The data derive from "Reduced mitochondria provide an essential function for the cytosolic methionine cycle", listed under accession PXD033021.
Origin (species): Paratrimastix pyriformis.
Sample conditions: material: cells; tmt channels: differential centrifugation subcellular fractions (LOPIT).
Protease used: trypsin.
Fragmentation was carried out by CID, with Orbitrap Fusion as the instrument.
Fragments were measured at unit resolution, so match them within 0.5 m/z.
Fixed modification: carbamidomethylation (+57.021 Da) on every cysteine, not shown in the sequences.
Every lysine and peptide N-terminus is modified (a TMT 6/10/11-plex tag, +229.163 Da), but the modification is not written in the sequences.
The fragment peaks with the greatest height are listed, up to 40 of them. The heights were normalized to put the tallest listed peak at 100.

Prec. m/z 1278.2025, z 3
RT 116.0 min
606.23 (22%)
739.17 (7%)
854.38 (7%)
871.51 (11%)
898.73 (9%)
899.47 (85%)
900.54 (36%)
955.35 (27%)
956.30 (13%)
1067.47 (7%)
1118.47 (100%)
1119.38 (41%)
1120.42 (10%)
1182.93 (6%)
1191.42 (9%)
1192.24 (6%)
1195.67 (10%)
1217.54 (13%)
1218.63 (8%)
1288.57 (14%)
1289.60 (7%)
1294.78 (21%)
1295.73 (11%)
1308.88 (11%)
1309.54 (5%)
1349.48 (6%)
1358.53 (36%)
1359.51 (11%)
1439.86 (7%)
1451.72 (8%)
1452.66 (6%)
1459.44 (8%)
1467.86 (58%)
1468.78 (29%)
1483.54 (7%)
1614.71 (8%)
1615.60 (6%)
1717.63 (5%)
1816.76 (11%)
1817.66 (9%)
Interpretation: DCTPPVPAQVSCDCTADDYYAVYTDCDSTTR
Match confidence: very likely, 90%
Modified residues: only the fixed ones
Elemental formula: C155[13C]4H239N40[15N]O61S4
Error: +0.2 ppm
Matched intensity: 84%
Bonds covered: 13 of 30
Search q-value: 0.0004
From protein: Tyrosine-protein kinase ephrin type A/B receptor-like domain-containing protein (PAPYR_9909, A0ABQ8UAX9)
Observed mass: 3831.586 Da
Order taken from the database: D1-T3, P4-V6, P7-A8, S11-C14, T15-D18, D25-R31
Assigned peaks: 606.23 b3; 854.38 y7; 871.51 a6; 899.47 b6; 900.54 b6 isotope; 955.35 y8; 956.30 y8 isotope; 1067.47 b8; 1118.47 y9; 1119.38 y9 isotope; 1191.42 b19^2; 1195.67 b9; 1217.54 y10; 1218.63 y10 isotope; 1288.57 y11; 1289.60 y11 isotope; 1294.78 b10; 1295.73 b10 isotope; 1308.88 b21^2; 1358.53 b22^2; 1439.86 b23^2; 1451.72 y12; 1452.66 y12 isotope; 1467.86 y25^2; 1614.71 y13; 1615.60 y13 isotope; 1816.76 b14; 1817.66 b14 isotope